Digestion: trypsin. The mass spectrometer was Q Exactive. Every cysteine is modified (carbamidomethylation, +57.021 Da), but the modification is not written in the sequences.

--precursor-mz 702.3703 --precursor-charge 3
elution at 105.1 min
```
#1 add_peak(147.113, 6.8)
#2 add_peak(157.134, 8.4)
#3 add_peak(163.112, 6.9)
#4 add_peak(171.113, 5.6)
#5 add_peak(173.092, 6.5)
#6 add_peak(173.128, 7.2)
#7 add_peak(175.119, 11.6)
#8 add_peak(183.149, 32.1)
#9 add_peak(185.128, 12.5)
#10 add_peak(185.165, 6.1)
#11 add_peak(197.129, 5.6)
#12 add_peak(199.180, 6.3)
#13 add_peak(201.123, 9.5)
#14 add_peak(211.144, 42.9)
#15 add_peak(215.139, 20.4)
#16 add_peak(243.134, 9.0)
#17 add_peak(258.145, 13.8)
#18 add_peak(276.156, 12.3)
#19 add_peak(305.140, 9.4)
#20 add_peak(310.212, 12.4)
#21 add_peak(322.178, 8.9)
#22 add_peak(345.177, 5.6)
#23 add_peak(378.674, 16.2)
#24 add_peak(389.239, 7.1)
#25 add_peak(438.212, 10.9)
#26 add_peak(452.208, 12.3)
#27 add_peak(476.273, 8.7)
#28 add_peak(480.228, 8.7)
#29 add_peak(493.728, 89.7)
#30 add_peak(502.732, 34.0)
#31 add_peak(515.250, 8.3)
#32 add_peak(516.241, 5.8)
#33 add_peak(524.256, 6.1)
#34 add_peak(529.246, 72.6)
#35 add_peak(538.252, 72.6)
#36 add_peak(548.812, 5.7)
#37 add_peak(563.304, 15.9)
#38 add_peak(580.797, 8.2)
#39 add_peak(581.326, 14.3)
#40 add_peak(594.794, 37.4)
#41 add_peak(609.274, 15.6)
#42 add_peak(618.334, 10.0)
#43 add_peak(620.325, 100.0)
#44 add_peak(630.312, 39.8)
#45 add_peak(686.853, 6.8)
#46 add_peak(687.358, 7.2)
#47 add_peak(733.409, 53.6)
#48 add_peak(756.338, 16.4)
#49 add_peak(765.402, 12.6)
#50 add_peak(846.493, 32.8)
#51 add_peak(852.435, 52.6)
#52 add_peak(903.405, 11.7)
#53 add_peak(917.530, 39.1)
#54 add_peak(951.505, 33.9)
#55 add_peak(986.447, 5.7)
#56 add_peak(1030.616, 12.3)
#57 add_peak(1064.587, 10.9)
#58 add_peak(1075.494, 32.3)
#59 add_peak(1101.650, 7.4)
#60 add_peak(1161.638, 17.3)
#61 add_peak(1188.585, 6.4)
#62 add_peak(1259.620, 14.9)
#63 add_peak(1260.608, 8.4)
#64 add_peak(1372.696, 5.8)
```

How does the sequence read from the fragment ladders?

The neutral mass is 2104.089 Da for the 3+ precursor at m/z 702.3703.

Stepping through the y ions from the C-terminus, beginning from water plus a proton (19.018):
y1 147.113: +128.095 = K
y2 276.156: +129.043 = E
y3 389.239: +113.083 = L/I
y4 476.273: +87.034 = S
y5 563.304: +87.031 = S
y6 620.325: +57.021 = G
y7 733.409: +113.084 = L/I
y8 846.493: +113.084 = L/I
y9 917.530: +71.037 = A
y10 1030.616: +113.086 = L/I
y11 1101.650: +71.034 = A
End of the y ladder to MH+: 1003.45 = an unresolved gap

b ions, from the N-terminus, starting at a proton (1.007):
b? 480.228: +479.221 = an unresolved gap
b? 609.274: +129.046 = E
b? 756.338: +147.064 = F
b? 903.405: +147.067 = F
b? 1075.494: +172.089 = a gap that fits A + T (order open)
b? 1188.585: +113.091 = L/I
b? 1259.620: +71.035 = A
b? 1372.696: +113.076 = L/I

The complement of y 1101.650 lies 101.05 from b 903.405: T

Combined: [479.221 Da]EFFTALALLGSSLEK. These steps give only the mass of each gap. I and L are not distinguished.

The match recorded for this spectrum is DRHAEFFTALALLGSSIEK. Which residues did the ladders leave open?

479.221 Da is DRHA, whose residues add up to 479.224.
The whole peptide comes to 2104.095 Da, against 2104.089 measured.

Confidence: almost certain, 99%
Explained peaks: y6 = 620.325 | b8-H2O^2 = 493.728 | b9-H2O^2 = 529.246 | b9^2 = 538.252 | y7 = 733.409 | b11^2 = 630.312 | y9 = 917.530 | b10^2 = 594.794 | b8^2 = 502.732 | y8 = 846.493 | b9 = 1075.494 | IE-CO internal = 215.139 | b6 = 756.338 | b6^2 = 378.674 | y5 = 563.304 | b5 = 609.274 | b11 = 1259.620 | y2-H2O = 258.145 | AL internal = 185.128 | y10 = 1030.616 | b7^2 = 452.208 | y2 = 276.156 | b7 = 903.405 | SI internal = 201.123 | b5^2 = 305.140 | IE internal = 243.134 | b4 = 480.228 | y4 = 476.273 | AL-CO internal = 157.134 | y11 = 1101.650 | b12^2+i = 687.358 | SI-CO internal = 173.128 | y3 = 389.239 | y1 = 147.113 | b12^2 = 686.853 | TA internal = 173.092 | b10 = 1188.585 | b12 = 1372.696 | b8-H2O = 986.447 | LG internal = 171.113 | LGSS internal = 345.177